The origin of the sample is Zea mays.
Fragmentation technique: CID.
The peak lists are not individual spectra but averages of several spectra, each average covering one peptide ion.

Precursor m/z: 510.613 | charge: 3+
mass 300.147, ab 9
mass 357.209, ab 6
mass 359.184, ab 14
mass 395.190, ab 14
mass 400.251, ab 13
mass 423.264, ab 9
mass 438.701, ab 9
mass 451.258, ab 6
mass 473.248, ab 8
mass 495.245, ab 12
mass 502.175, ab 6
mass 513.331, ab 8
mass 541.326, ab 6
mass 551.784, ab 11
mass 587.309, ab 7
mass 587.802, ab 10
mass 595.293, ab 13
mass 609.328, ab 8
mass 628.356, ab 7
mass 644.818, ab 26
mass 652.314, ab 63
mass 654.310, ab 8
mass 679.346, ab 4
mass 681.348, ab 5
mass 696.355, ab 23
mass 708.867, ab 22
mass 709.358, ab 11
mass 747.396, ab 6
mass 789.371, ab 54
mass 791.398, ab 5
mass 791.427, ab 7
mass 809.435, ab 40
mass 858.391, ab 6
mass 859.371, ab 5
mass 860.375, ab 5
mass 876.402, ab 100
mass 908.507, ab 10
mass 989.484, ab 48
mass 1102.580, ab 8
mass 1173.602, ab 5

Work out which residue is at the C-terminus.
Arginine (R).

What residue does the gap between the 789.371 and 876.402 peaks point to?
Observed 87.031, residue mass 87.032, matched to serine (S).

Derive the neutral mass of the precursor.
M = (m/z − 1.00728) × 3 = 1528.817 Da.

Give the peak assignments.
ion	m/z
y4	595.293
y5 +G	652.314
y6 +H	789.371
y6^2+	395.190
y7 +S	876.402
y7^2+	438.701
y8 +I	989.484
y8^2+	495.245
y9^2+ +I	551.784
y10 +A	1173.602
y10^2+	587.309
y11^2+ +D	644.818
y12^2+ +K	708.867
b3 +IKD	357.209
b5 +AI	541.326
y7-18	858.391
y7-17	859.371
a5	513.331
int(DAI)	300.147
int(IISH)	451.258
int(HGC[Carbamidomethyl]F)	502.175
y10^2+ isotope	587.802
y12^2+ isotope	709.358
y7-17 isotope	860.375

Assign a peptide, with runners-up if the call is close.
1. IKDAIISHGC[Carbamidomethyl]FLR (firm)

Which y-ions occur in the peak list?
y4, y5, y6, y7, y8, y9, y10, y11 and y12.

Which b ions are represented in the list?
b3 and b5.

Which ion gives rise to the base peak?
At m/z 876.402 the ion is y7, which denotes the last 7 residues (SHGCFLR), charge 1+.

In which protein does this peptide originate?
Glucose-1-phosphate adenylyltransferase large subunit 2, chloroplastic/amyloplastic (AGP2, P55234), residues 397 to 409.